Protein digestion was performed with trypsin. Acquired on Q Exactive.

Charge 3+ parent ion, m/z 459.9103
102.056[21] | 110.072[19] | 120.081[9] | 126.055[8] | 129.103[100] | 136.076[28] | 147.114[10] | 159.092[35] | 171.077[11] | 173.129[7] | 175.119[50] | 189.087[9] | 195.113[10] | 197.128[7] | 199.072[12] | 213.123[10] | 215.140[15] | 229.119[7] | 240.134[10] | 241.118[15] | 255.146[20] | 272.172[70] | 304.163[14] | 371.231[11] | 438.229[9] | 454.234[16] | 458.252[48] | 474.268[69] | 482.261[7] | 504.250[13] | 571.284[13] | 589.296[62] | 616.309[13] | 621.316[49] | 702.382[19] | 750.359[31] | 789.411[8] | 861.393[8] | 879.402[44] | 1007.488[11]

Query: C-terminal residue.
The residue is arginine (R).

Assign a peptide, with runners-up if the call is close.
- KELKEEYWPR | secure, 99%

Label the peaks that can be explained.
- 102.056: imm. E
- 136.076: imm. Y
- 159.092: imm. W
- 175.119: y1
- 240.134: b2-H2O
- 241.118: b2-NH3
- 255.146: y2-NH3
- 272.172: y2
- 371.231: b3
- 454.234: precursor-NH3+++
- 458.252: y3
- 504.250: y7++
- 616.309: y9-H2O++
- 621.316: y4
- 750.359: y5
- 861.393: y6-H2O
- 879.402: y6
Looks chimeric with: ESLDGLER [z=2] - y2 304.163, y4 474.268, y5 589.296, y6 702.382, y7 789.411